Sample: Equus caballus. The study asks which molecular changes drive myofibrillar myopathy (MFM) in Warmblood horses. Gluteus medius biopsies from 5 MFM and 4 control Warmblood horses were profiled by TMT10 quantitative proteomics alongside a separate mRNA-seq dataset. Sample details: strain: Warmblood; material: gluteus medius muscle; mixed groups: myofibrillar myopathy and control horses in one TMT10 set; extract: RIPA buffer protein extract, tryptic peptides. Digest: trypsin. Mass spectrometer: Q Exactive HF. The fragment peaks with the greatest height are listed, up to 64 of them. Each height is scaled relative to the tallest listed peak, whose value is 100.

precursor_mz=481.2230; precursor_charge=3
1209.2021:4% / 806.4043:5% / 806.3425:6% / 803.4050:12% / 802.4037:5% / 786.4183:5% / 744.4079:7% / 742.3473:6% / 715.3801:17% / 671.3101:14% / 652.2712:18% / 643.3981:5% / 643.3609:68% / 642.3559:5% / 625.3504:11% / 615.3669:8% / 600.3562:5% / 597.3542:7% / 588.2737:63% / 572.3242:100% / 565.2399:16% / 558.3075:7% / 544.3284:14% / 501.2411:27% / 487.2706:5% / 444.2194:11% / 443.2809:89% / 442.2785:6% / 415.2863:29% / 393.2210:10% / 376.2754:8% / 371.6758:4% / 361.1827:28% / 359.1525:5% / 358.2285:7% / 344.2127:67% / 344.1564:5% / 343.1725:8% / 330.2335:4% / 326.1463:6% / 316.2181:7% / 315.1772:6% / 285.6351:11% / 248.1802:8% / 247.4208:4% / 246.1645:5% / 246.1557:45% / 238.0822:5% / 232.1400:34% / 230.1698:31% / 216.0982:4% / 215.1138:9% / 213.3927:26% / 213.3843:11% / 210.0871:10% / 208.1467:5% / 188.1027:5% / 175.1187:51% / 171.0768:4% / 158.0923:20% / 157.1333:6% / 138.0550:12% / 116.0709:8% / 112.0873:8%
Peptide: (tmt)-NVEAM(ox)SGM(ox)EGR
Chance of being right: 99%
Modifications: a TMT 6/10/11-plex tag on the N-terminus, oxidation on M5 and oxidation on M8; Molecular formula: C53[13C]4H97N16[15N]O22S2; Error: -4.7 ppm; Precursor neutral mass: 1440.647 Da
Assignments: 572.32 is b3, 443.28 is b2, 643.36 is b4, 344.21 is b1, 588.27 is y6-CH4SO, 175.12 is y1, 232.14 is y2, 230.17 is whole tag, 415.29 is a2, 361.18 is y3, 501.24 is y5-CH4SO, 158.09 is y1-NH3, 652.27 is y6, 565.24 is y5, 544.33 is a3, 625.35 is b4-H2O, 444.22 is y4-CH4SO, 215.11 is y2-NH3, 112.09 is Imm-R-NH3, 615.37 is a4, 343.17 is y3-H2O, 316.22 is a1, 806.34 is y8-CH4SO, 344.16 is y3-NH3